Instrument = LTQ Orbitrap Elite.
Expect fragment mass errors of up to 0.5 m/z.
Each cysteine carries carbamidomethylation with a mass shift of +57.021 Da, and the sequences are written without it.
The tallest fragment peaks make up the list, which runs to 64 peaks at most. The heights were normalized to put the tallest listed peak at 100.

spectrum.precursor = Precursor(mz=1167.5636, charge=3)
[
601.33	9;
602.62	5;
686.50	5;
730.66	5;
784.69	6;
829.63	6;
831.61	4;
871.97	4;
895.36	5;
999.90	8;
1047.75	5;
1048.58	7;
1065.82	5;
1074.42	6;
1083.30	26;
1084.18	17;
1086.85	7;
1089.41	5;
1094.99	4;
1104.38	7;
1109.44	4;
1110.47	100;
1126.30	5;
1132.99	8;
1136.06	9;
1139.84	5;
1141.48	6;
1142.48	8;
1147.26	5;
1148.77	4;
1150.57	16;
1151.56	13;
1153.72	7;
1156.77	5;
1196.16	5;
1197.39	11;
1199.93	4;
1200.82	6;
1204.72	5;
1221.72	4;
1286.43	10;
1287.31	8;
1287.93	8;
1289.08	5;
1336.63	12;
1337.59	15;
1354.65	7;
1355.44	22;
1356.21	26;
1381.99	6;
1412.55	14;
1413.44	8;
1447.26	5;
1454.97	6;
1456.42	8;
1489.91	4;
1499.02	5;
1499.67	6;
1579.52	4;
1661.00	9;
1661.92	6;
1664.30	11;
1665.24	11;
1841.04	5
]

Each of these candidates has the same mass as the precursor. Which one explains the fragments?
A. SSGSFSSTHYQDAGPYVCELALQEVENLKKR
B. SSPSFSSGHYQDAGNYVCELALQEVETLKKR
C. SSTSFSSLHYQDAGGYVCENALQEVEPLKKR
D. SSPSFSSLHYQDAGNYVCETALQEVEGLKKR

Choose D, SSPSFSSLHYQDAGNYVCETALQEVEGLKKR.

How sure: 99%
Peak annotations: 601.33 y5; 686.50 y12++; 730.66 y6; 829.63 y7; 1047.75 y18++; 1083.30 y19++; 1086.85 y9; 1132.99 y30-H2O+++ or y30-NH3+++; 1142.48 b21-H2O++; 1199.93 y10; 1221.72 b11; 1286.43 y22++; 1336.63 b12 or b24++; 1454.97 y25++; 1661.00 y14; 1661.92 y14 isotope; 1841.04 b17